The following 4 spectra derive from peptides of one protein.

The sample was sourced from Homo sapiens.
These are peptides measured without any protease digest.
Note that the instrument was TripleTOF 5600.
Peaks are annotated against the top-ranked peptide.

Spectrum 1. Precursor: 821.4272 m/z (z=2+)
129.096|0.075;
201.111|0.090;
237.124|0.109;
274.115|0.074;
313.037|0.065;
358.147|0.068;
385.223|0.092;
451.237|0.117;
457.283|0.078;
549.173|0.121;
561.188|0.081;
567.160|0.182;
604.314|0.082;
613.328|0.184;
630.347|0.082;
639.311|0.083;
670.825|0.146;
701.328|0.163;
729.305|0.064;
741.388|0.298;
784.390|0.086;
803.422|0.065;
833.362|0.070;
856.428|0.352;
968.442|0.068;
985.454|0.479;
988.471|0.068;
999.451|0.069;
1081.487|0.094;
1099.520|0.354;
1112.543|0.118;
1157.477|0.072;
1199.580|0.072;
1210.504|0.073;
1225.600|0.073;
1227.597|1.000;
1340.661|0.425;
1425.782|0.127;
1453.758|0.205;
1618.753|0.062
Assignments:
385.22 → b3
613.33 → b5
670.83 → b11 2+
741.39 → b6
856.43 → b7
968.44 → b8-NH3
985.45 → b8
1081.49 → b9-H2O
1099.52 → b9
1199.58 → a10
1210.50 → b10-NH3
1227.60 → b10
1340.66 → b11
1453.76 → b12
Candidate: DIRDIQDENQLLVA (99%)

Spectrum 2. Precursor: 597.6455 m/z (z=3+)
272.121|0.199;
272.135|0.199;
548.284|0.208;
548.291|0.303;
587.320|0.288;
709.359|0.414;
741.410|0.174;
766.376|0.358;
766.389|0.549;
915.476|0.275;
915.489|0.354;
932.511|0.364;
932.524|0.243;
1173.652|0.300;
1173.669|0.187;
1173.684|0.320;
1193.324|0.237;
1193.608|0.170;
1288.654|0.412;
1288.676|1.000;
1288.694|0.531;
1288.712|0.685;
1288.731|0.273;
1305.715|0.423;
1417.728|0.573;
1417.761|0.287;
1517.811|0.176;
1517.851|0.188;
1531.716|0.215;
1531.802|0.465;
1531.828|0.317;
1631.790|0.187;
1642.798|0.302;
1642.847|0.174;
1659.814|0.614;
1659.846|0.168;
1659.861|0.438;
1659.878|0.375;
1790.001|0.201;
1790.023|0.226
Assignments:
548.28 → b4
587.32 → b9 2+
709.36 → b11 2+
766.38 → b12 2+
915.48 → b7-NH3
932.51 → b7
1173.65 → b9
1288.65 → b10
1417.73 → b11
1531.72 → b12
1642.80 → b13-NH3
1659.81 → b13
Candidate: LYRDIRDIQDENQL (99%)

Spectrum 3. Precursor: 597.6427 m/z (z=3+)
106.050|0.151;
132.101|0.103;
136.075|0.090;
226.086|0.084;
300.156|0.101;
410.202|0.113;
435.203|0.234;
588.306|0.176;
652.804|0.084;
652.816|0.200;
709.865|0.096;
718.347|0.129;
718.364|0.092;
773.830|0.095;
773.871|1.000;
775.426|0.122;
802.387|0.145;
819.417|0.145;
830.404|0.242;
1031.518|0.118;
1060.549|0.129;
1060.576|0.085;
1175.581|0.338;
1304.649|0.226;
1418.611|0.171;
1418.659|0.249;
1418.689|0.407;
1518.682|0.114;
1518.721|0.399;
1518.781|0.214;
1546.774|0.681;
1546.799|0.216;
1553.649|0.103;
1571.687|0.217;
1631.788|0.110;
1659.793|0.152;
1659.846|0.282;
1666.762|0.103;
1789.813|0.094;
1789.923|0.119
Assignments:
132.10 → y1
136.08 → imm. Y
410.20 → b6 2+
435.20 → b3
588.31 → b9 2+
652.82 → b10 2+
773.87 → b12 2+
802.39 → b6-NH3
819.42 → b6
830.40 → b13 2+
1060.55 → b8
1175.58 → b9
1304.65 → b10
1418.66 → b11
1518.72 → a12
1546.77 → b12
1659.79 → b13
Candidate: YRDIRDIQDENQLL (99%)

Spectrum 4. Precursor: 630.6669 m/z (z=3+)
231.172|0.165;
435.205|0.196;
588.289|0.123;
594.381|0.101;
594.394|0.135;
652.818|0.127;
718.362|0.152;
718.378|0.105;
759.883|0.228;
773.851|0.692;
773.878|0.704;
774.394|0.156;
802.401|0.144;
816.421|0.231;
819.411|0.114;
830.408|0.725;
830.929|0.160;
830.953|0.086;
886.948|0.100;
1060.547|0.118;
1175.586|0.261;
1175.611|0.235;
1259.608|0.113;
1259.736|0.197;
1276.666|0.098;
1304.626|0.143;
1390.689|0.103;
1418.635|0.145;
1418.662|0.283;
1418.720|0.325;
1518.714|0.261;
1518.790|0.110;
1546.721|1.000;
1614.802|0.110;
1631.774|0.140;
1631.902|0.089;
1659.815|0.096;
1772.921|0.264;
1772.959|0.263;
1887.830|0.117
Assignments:
231.17 → y2
435.21 → b3
588.29 → b9 2+
652.82 → b10 2+
773.88 → b12 2+
802.40 → b6-NH3
819.41 → b6
830.41 → y7
886.95 → b14 2+
1060.55 → b8
1175.59 → b9
1304.63 → b10
1390.69 → a11
1418.66 → b11
1518.71 → a12
1546.72 → b12
1659.82 → b13
1772.92 → b14
Candidate: YRDIRDIQDENQLLV (99%)

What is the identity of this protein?
Syntaxin-11 (STX11, O75558).

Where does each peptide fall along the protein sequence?
LYRDIRDIQDENQL (44-57), YRDIRDIQDENQLL (45-58), YRDIRDIQDENQLLV (45-59), DIRDIQDENQLLVA (47-60).

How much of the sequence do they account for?
6% (17 of 287 residues).